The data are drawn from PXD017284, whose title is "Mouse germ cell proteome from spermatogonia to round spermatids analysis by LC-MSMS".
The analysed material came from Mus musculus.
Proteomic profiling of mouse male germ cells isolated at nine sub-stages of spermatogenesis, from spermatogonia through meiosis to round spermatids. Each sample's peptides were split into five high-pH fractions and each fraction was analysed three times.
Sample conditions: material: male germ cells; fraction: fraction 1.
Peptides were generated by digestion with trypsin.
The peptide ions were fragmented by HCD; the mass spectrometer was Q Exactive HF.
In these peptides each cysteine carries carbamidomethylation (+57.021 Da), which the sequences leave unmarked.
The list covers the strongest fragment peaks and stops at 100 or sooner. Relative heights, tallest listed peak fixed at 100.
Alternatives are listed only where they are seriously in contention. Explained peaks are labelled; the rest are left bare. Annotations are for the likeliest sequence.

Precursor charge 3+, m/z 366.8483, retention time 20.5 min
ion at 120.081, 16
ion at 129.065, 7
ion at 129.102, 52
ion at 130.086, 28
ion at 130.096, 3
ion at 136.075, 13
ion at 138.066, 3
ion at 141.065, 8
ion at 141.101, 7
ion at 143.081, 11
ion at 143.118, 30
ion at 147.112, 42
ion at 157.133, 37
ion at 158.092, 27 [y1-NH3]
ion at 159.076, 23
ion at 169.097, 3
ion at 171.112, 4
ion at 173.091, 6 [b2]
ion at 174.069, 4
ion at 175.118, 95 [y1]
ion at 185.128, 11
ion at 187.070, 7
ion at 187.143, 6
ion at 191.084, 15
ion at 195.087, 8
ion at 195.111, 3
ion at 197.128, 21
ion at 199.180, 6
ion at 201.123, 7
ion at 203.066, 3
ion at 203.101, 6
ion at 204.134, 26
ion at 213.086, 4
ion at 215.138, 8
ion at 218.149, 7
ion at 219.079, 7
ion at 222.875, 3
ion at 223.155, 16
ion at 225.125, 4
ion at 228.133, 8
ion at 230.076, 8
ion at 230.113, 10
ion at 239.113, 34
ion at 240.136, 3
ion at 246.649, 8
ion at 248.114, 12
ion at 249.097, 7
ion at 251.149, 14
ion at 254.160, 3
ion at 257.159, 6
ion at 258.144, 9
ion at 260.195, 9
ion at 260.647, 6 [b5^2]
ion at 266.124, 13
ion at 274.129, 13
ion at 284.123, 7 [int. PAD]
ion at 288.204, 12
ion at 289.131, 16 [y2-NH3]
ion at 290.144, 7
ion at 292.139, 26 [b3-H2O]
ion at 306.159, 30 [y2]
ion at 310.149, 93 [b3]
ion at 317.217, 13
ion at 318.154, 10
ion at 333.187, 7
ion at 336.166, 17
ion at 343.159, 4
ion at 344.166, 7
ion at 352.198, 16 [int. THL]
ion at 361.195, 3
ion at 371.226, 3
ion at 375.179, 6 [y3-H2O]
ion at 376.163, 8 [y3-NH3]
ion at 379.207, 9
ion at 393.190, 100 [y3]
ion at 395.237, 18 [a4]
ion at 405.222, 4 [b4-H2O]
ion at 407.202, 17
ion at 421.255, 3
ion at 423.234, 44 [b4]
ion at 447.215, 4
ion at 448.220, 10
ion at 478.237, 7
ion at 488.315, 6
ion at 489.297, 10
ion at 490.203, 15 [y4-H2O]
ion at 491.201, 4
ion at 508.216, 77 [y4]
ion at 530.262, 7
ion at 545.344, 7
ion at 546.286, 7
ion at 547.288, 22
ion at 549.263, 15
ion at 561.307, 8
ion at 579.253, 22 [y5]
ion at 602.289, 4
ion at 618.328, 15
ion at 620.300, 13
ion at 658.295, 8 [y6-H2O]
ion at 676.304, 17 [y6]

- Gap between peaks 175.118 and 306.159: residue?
  The interval measures 131.041 and matches methionine (M), residue mass 131.040.

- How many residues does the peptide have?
  10 residues long.

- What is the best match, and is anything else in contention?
  ATHLPADSMR (confidence 0.99)